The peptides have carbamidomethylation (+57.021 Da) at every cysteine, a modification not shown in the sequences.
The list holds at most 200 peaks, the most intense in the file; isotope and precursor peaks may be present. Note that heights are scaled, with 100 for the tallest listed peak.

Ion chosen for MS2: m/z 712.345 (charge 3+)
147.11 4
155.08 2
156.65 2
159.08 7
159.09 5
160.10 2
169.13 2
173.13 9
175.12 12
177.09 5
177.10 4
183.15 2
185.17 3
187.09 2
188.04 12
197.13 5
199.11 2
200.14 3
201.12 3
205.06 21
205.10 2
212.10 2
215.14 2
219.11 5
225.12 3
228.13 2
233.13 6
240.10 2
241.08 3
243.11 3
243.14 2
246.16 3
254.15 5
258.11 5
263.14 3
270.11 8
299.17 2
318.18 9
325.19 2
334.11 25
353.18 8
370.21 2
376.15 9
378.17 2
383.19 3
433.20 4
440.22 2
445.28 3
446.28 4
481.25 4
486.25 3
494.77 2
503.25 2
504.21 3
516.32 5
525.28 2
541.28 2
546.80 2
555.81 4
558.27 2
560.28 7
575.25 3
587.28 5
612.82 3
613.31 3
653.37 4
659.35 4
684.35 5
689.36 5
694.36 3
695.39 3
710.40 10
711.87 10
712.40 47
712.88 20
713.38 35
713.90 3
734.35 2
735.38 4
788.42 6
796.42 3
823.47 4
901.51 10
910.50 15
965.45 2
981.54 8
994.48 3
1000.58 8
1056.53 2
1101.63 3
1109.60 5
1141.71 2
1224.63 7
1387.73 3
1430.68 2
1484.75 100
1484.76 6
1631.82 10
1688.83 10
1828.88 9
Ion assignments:
147.11  y1
159.08  internal AS
173.13  internal SI-CO
177.10  internal GF-CO
201.12  internal SI
205.06  b2
205.10  internal GF
215.14  internal EI-CO
225.12  internal EI-H2O
243.14  internal EI
270.11  b3-CH4SO
299.17  internal GQL
318.18  internal IGF
334.11  b3
370.21  internal AGQL
376.15  internal PYD
383.19  b4-CH4SO
445.28  y4
504.21  b5
516.32  y5
587.28  b6-CH4SO
612.82  y12++
653.37  y6
710.40  y7
734.35  y14-NH3++
823.47  y8
910.50  y9
981.54  y10
1109.60  y11
1224.63  y12
1484.75  y14
1631.82  y15
1688.83  y16
Possible sequences: {"GM[+15.9949]EIGFPYDQASIGHAGQLK": "very high"}
Modifications: oxidation on M2
Calculated monoisotopic mass: 2134.0153 Da
Share of listed intensity explained: 47%
Backbone bonds with an ion: 15 of 19
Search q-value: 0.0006
From protein: Leucine--tRNA ligase (leuS, Q9HX33)
Position in protein: 229-248
Species: Pseudomonas aeruginosa
Precursor neutral mass: 2134.013 Da
Order not fixed by the main ion series: G1-M2, P7-Y8, G17-L19

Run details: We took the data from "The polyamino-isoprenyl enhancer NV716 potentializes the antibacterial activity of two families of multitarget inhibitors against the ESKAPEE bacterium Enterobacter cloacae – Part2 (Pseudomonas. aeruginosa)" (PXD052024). Sample from Pseudomonas aeruginosa BWHPSA046. The sample: strain: PAO1; material: total cell lysate; extract: streptavidin enrichment of desthiobiotin-clicked proteins. Protease: trypsin. Instrument for these spectra: Q Exactive Plus. Fragments with a clear isotope pattern were recalculated as singly charged ions.